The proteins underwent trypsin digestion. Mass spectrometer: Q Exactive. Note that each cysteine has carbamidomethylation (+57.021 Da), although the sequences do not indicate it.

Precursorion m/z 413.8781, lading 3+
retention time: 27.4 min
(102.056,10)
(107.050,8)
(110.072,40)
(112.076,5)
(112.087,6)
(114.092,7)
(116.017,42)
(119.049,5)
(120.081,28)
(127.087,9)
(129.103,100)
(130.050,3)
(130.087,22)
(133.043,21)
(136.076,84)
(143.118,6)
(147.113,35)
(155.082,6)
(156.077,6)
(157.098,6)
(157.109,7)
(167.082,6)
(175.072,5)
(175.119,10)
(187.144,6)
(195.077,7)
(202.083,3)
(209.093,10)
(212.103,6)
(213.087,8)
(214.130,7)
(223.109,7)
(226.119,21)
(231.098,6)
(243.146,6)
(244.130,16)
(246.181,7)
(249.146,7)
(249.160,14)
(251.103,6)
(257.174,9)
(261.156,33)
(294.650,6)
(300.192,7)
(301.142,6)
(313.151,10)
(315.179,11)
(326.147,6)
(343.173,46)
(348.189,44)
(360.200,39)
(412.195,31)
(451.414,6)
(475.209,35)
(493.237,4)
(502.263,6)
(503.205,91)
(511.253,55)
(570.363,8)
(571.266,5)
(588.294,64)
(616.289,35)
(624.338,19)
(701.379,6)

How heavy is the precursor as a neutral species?
1238.612 Da, the result of (m/z minus 1.00728) times 3.

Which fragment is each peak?
immonium E at 102.056, immonium R-NH3 at 112.087, y1-H2O at 129.103, y1-NH3 at 130.087, immonium C(cam) at 133.043, immonium Y at 136.076, y1 at 147.113, internal-SN at 202.083, b2 at 214.130, internal-YS-CO at 223.109, y2-H2O at 243.146, y2-NH3 at 244.130, internal-YS at 251.103, y2 at 261.156, a3 at 315.179, b3-NH3 at 326.147, b3 at 343.173, y3 at 348.189, a4 at 475.209, y4-H2O at 493.237, b4 at 503.205, y4 at 511.253, a5 at 588.294, b5 at 616.289, y5 at 624.338

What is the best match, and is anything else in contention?
RGECIIYSNK
ID confidence: 0.99
Alternative assignments: none found

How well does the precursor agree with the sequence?
Computed m/z 413.8765, giving +3.8 ppm error.

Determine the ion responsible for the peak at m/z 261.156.
Peak at m/z 261.156, assigned y2: the last 2 residues (NK), charge 1+.

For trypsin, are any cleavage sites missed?
Missed cleavages: 1; C-terminal to R1.